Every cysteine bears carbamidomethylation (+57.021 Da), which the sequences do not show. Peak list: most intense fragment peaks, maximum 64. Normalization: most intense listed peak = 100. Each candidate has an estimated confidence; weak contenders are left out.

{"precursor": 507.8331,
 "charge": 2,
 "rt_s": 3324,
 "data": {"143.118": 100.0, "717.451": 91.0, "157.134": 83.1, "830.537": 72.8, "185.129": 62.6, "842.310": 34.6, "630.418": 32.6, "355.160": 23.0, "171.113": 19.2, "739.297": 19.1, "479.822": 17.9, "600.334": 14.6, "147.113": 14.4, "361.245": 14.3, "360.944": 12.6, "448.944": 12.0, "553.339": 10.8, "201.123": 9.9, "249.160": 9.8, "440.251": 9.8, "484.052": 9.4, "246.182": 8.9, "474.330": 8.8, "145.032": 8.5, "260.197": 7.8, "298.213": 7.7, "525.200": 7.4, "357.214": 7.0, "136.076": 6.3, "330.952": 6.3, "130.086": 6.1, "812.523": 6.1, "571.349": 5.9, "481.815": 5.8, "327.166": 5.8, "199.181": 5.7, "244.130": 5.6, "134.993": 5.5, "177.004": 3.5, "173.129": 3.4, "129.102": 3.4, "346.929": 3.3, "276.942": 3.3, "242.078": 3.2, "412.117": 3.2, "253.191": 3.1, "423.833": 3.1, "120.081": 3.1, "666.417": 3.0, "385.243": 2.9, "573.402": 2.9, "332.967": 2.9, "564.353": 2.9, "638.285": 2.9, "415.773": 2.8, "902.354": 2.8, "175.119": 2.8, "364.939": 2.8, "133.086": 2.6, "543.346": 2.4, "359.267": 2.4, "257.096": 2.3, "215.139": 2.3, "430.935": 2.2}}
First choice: ALLSGVLTLK
Estimated probability: 99%
Modifications: none; Chemical formula: C47H87N11O13; Calculated mass: 1013.6485 Da; Precursor neutral mass: 1013.652 Da
Annotated peaks: 717.45 = y7, 157.13 = a2, 830.54 = y8, 185.13 = b2, 630.42 = y6, 147.11 = y1, 361.25 = y3, 201.12 = int(LS), 474.33 = y4, 260.20 = y2, 298.21 = b3, 357.21 = int(LSGV), 130.09 = y1-NH3, 812.52 = y8-H2O, 244.13 = int(SGV), 173.13 = int(LS-CO), 129.10 = y1-H2O, 385.24 = b4, 573.40 = y5, 415.77 = y8^2, 215.14 = int(LT)

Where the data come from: This one is from Homo sapiens. Method used for fragmentation: HCD.